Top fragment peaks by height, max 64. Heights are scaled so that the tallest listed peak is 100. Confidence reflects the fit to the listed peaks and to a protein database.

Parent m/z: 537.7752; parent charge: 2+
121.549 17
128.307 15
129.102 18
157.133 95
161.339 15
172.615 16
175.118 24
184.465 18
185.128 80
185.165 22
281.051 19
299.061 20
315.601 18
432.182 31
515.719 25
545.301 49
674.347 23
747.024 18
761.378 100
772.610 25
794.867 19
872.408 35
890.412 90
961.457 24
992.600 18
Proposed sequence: LAESEGAIER
Confidence in the match: 50%
Other contenders: LAESEGALER [50%]
Measured neutral mass: 1073.536 Da
Ions assigned (first sequence): 175.118 (y1); 545.301 (y5); 674.347 (y6); 761.378 (y7); 890.412 (y8); 961.457 (y9); 185.128 (b2); 872.408 (y8-H2O); 157.133 (a2)

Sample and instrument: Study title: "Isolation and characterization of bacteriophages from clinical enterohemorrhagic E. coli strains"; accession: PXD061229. Phages purified on CsCl gradient, dialyzed, acetone precipitated, urea denatured, reduced/alkylated, C18 SPE cleanup, overnight trypsin digestion; nano-LC on C18 EasySpray column, 90 min gradient, DDA on Orbitrap Fusion Lumos. Sample details: organism: Escherichia phage; strain: phi345; material: CsCl-purified phage particles; shiga toxin gene: stx2a present. Peptides were produced with trypsin as the protease. For these measurements the instrument was Orbitrap Fusion Lumos and fragmentation was done by HCD.